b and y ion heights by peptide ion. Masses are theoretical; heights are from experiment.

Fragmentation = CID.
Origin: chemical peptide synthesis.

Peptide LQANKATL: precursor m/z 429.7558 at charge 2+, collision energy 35
132.102[7.0] (y1)
233.150[9.0] (y2)
242.150[47.0] (b2)
304.187[1.0] (y3)
313.187[8.0] (b3)
364.208[48.0] (b7²⁺)
373.214[39.0] (y7²⁺)
546.325[11.0] (y5)
555.325[3.0] (b5)
617.362[100.0] (y6)
626.362[12.0] (b6)
727.410[24.0] (b7)
745.420[8.0] (y7)

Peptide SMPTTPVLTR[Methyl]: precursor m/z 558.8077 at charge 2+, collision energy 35
219.080[1.0] (b2)
449.771[100.0] (y8²⁺)
518.228[2.0] (b5)
599.388[5.0] (y5)
898.536[9.0] (y8)

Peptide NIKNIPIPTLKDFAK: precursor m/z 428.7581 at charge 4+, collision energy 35
183.113[1.0] (y3²⁺)
228.134[5.0] (b2)
292.182[6.0] (b5²⁺)
307.180[5.0] (y8³⁺)
340.708[16.0] (b6²⁺)
356.229[2.0] (b3)
365.218[1.0] (y3)
377.225[56.0] (y10³⁺)
397.250[7.0] (b7²⁺)
411.596[4.0] (b11³⁺)
411.740[1.0] (y7²⁺)
414.920[5.0] (y11³⁺)
452.934[4.0] (y12³⁺)
460.266[37.0] (y8²⁺)
470.272[12.0] (b4)
496.300[17.0] (b9²⁺)
516.808[9.0] (y9²⁺)
522.640[1.0] (b14³⁺)
533.327[3.0] (y14³⁺)
565.334[100.0] (y10²⁺)
583.356[12.0] (b5)
919.525[1.0] (y8)

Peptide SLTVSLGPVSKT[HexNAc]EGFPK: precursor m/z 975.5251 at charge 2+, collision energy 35
302.171[2.0] (b3)
391.234[2.0] (y3)
401.239[4.0] (b4)
448.255[28.0] (y4)
488.271[6.0] (b5)
548.780[2.0] (y8²⁺)
577.298[4.0] (y5)
598.314[1.0] (y9²⁺)
601.356[5.0] (b6)
658.377[10.0] (b7)
675.351[6.0] (y11²⁺)
731.893[5.0] (y12²⁺)
755.430[1.0] (b8)
775.409[24.0] (y13²⁺)
780.412[1.0] (b14²⁺)
824.943[14.0] (y14²⁺)
853.946[5.0] (b15²⁺)
854.498[4.0] (b9)
881.425[8.0] (y6)
902.472[5.0] (b16²⁺)
932.009[13.0] (y16²⁺)
941.530[5.0] (b10)
1009.520[9.0] (y7)
1069.625[6.0] (b11)
1096.552[20.0] (y8)
1195.620[5.0] (y9)
1292.673[62.0] (y10)
1349.695[100.0] (y11)
1373.752[3.0] (b12)
1462.779[15.0] (y12)
1502.795[17.0] (b13)
1549.811[18.0] (y13)
1559.816[1.0] (b14)
1648.879[1.0] (y14)
1706.885[14.0] (b15)
1749.927[2.0] (y15)

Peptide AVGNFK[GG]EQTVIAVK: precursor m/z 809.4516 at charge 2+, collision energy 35
246.181[4.0] (y2)
317.218[26.0] (y3)
342.177[5.0] (b4)
430.302[25.0] (y4)
444.263[3.0] (y8²⁺)
489.246[8.0] (b5)
529.371[16.0] (y5)
545.270[3.0] (b9²⁺)
565.332[10.0] (y9²⁺)
594.804[3.0] (b10²⁺)
630.419[23.0] (y6)
638.867[22.0] (y10²⁺)
651.346[7.0] (b11²⁺)
686.865[9.0] (b12²⁺)
695.888[34.0] (y11²⁺)
724.399[100.0] (y12²⁺)
731.383[21.0] (b6)
736.399[9.0] (b13²⁺)
758.477[26.0] (y7)
773.933[12.0] (y13²⁺)
860.426[11.0] (b7)
887.520[63.0] (y8)
988.485[7.0] (b8)
1089.532[13.0] (b9)
1129.658[42.0] (y9)
1188.601[18.0] (b10)
1276.726[14.0] (y10)
1301.685[27.0] (b11)
1372.722[9.0] (b12)
1447.790[5.0] (y12)
1471.790[14.0] (b13)

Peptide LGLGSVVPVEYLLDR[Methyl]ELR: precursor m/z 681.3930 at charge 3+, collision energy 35
284.197[4.0] (b3)
288.203[5.0] (y2)
294.185[5.0] (y4²⁺)
341.218[4.0] (b4)
351.698[1.0] (y5²⁺)
417.246[7.0] (y3)
428.250[6.0] (b5)
527.319[7.0] (b6)
546.314[5.0] (y8²⁺)
587.362[4.0] (y4)
610.835[4.0] (y9²⁺)
626.387[5.0] (b7)
660.370[6.0] (y10²⁺)
702.389[1.0] (y5)
708.896[65.0] (y11²⁺)
758.430[59.0] (y12²⁺)
807.964[70.0] (y13²⁺)
813.467[4.0] (b15²⁺)
822.508[35.0] (b9)
851.480[64.0] (y14²⁺)
877.988[1.0] (b16²⁺)
879.991[100.0] (y15²⁺)
928.557[6.0] (y7)
936.533[25.0] (y16²⁺)
965.044[38.0] (y17²⁺)

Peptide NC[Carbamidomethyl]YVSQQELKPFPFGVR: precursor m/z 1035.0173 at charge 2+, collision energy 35
438.144[11.0] (b3)
537.213[4.0] (b4)
575.330[15.0] (y5)
722.398[4.0] (y6)
723.399[2.0] (y12²⁺)
752.303[1.0] (b6)
766.915[6.0] (y13²⁺)
816.449[4.0] (y14²⁺)
819.451[100.0] (y7)
880.362[4.0] (b7)
897.981[8.0] (y15²⁺)
947.546[28.0] (y8)
977.996[2.0] (y16²⁺)
1009.404[6.0] (b8)
1060.630[14.0] (y9)
1122.488[7.0] (b9)
1189.673[10.0] (y10)
1250.583[4.0] (b10)
1317.731[8.0] (y11)
1445.790[3.0] (y12)
1494.705[4.0] (b12)
1532.822[14.0] (y13)
1631.890[3.0] (y14)
1794.954[1.0] (y15)
1795.847[1.0] (b15)
1894.916[2.0] (b16)

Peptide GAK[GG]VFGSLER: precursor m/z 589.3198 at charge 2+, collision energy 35
175.119[2.0] (y1)
304.162[6.0] (y2)
371.204[46.0] (b3)
417.246[7.0] (y3)
470.272[52.0] (b4)
504.278[11.0] (y4)
525.291[72.0] (y8²⁺)
561.299[58.0] (y5)
617.341[24.0] (b5)
674.362[5.0] (b6)
708.367[100.0] (y6)
761.394[4.0] (b7)
807.436[76.0] (y7)
874.478[4.0] (b8)
1003.521[6.0] (b9)
1049.574[1.0] (y8)

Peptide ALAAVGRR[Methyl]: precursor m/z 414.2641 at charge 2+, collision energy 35
185.128[61.0] (b2)
189.135[99.0] (y1)
251.166[11.0] (y4²⁺)
256.166[60.0] (b3)
286.685[43.0] (y5²⁺)
320.200[9.0] (b7²⁺)
322.204[54.0] (y6²⁺)
327.203[100.0] (b4)
345.236[8.0] (y2)
378.746[62.0] (y7²⁺)
402.257[74.0] (y3)
426.271[10.0] (b5)
483.293[5.0] (b6)
501.326[35.0] (y4)
572.363[21.0] (y5)
639.394[64.0] (b7)
643.400[25.0] (y6)
756.484[2.0] (y7)

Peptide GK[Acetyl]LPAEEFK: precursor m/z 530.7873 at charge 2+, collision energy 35
228.134[36.0] (b2)
294.181[3.0] (y2)
341.218[47.0] (b3)
423.224[2.0] (y3)
552.266[1.0] (y4)
623.304[1.0] (y5)
638.351[1.0] (b6)
720.356[100.0] (y6)
767.393[3.0] (b7)
833.440[44.0] (y7)
914.462[2.0] (b8)

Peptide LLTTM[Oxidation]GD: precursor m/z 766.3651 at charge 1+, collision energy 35
227.175[2.0] (b2)
328.223[4.0] (b3)
338.102[33.0] (y3)
429.271[2.0] (b4)
439.149[29.0] (y4)
540.197[100.0] (y5)
576.306[38.0] (b5)
633.328[19.0] (b6)
653.281[3.0] (y6)

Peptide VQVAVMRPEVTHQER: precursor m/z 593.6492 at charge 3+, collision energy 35
228.134[7.0] (b2)
327.203[3.0] (b3)
555.310[8.0] (b10²⁺)
576.299[4.0] (y9²⁺)
641.820[9.0] (y10²⁺)
691.354[7.0] (y11²⁺)
726.872[45.0] (y12²⁺)
776.407[100.0] (y13²⁺)
840.436[3.0] (y14²⁺)

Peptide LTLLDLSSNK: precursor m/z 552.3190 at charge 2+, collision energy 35
215.139[31.0] (b2)
261.156[2.0] (y2)
328.223[16.0] (b3)
348.188[15.0] (y3)
435.220[23.0] (y4)
441.307[14.0] (b4)
445.253[20.0] (y8²⁺)
495.777[7.0] (y9²⁺)
556.334[5.0] (b5)
663.331[44.0] (y6)
669.418[13.0] (b6)
756.450[7.0] (b7)
776.415[49.0] (y7)
843.482[3.0] (b8)
889.499[100.0] (y8)
957.525[1.0] (b9)
990.547[4.0] (y9)